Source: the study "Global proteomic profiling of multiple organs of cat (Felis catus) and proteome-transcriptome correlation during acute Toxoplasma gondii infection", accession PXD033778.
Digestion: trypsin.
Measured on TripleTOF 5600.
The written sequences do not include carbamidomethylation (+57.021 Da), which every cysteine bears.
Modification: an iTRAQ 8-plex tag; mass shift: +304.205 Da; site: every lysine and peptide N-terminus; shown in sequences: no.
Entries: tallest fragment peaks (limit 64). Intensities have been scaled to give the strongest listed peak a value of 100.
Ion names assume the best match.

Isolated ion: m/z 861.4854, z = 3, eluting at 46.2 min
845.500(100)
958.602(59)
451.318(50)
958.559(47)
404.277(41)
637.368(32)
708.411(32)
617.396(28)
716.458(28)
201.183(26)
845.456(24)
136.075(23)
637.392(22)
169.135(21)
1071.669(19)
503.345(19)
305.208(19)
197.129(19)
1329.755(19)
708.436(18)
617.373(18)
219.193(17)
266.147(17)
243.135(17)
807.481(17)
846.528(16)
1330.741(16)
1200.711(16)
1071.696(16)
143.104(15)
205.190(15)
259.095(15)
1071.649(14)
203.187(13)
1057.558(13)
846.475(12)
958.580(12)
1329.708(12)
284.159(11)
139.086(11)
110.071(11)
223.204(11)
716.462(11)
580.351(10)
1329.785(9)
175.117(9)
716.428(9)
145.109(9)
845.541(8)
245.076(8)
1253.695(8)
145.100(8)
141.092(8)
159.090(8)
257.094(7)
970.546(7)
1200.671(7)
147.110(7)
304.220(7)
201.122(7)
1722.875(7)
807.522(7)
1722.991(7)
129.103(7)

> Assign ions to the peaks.
- 451.318: y1
- 580.351: y2
- 637.392: y3
- 708.411: y4
- 807.481: y5
- 970.546: y6
- 1253.695: y9
- 404.277: b1
- 503.345: b2
- 617.396: b3
- 716.462: b4
- 845.500: b5
- 958.580: b6
- 1071.669: b7
- 1200.711: b8
- 1329.755: b9
- 266.147: int(PVS-H2O)
- 284.159: int(PVS)
- 136.075: imm(Y)

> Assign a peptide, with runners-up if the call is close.
VVNVEIIEEPVSYVAGEK - confident

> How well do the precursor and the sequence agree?
A theoretical m/z of 861.4894 puts the error at -4.7 ppm.

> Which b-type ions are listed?
b1, b2, b3, b4, b5, b6, b7, b8 and b9.

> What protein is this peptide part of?
IF rod domain-containing protein (SYNM, A0ABI7WH75), residues 746 to 763.

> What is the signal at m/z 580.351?
Identity of m/z 580.351: y2 - the last 2 residues (EK), charge 1+.